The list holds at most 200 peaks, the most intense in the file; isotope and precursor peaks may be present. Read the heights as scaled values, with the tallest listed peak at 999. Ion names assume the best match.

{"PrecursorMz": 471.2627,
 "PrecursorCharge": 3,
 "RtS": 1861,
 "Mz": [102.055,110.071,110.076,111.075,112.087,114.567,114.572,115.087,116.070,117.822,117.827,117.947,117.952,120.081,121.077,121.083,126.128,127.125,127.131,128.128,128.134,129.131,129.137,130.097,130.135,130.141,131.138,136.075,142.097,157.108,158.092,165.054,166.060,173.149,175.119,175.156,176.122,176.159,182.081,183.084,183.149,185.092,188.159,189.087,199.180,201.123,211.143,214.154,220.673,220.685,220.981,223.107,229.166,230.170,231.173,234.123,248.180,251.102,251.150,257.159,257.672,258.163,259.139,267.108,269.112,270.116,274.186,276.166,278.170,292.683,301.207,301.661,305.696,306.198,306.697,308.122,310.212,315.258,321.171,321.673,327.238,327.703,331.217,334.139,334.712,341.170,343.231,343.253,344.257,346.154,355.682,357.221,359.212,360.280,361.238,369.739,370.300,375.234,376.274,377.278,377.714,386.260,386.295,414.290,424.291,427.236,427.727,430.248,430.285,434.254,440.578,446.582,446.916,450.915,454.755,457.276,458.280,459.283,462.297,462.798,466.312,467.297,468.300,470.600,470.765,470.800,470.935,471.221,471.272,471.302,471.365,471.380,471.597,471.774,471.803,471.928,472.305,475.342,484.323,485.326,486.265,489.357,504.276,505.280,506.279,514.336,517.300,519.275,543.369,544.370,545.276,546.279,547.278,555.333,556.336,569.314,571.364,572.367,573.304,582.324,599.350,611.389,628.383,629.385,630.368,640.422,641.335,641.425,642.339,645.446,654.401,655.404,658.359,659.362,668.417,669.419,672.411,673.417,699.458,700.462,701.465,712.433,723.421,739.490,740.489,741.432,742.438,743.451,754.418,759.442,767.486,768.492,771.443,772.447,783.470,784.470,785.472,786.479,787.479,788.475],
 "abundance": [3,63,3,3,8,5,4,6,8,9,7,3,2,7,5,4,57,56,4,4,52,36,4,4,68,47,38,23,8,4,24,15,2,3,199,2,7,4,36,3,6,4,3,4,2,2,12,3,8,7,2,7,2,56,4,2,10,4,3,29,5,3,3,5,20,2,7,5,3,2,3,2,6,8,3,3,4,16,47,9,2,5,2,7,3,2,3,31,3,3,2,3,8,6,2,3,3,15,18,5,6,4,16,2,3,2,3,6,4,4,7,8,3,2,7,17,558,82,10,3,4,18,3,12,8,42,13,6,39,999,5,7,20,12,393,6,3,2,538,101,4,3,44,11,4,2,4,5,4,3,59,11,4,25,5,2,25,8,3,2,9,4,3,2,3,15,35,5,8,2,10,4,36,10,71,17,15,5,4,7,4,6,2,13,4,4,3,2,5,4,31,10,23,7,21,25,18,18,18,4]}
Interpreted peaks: 175.119: y1 | 276.166: y2 | 375.234: y3 | 504.276: y4 | 641.335: y5 | 321.171: y5(2+) | 754.418: y6 | 377.714: y6(2+) | 434.254: y7(2+) | 301.207: b1 | 430.248: b2 | 545.276: b3 | 658.359: b4 | 771.443: b5 | 454.755: b6(2+) | 519.275: b7(2+) | 157.108: y1-18 | 158.092: y1-17 | 259.139: y2-17 | 357.221: y3-18 | 486.265: y4-18 | 630.368: a4 | 743.451: a5 | 102.055: E immonium | 110.071: H immonium | 112.087: R-17 immonium | 230.170: whole tag | 126.128: tag reporter | 127.125: tag reporter | 127.131: tag reporter | 128.128: tag reporter | 128.134: tag reporter | 129.131: tag reporter | 129.137: tag reporter | 130.135: tag reporter | 130.141: tag reporter | 131.138: tag reporter | 111.075: H immonium+i | 176.122: y1+i | 231.173: whole tag+i | 321.673: y5(2+)+i | 505.280: y4+i | 506.279: y4+2i | 546.279: b3+i | 547.278: b3+2i | 642.339: y5+i | 659.362: b4+i | 772.447: b5+i
Putative IDs:
* [TMT6plex]-AEDILHQ[Deamidated]VTR - high
PTMs: a TMT 6/10/11-plex tag on the N-terminus and deamidation on Q7
Elemental formula: C58[13C]4H103N16[15N]O20
Calculated monoisotopic mass: 1410.7670 Da
Share of listed intensity explained: 22%
Bond coverage: 9 of 9
Protein match: Bacteriocin (DQK91_03030, A0A6P1ZMJ8)
Taxon: Oceanidesulfovibrio marinus
Stretches of unproven order: none

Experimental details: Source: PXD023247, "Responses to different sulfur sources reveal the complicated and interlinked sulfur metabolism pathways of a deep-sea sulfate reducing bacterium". Taxonomy: Oceanidesulfovibrio marinus. Conditions of this sample: run type: fraction series; strain: CS1; material: cells. Cleavage enzyme: trypsin. MS2 spectra: HCD, acquired on Q Exactive Plus.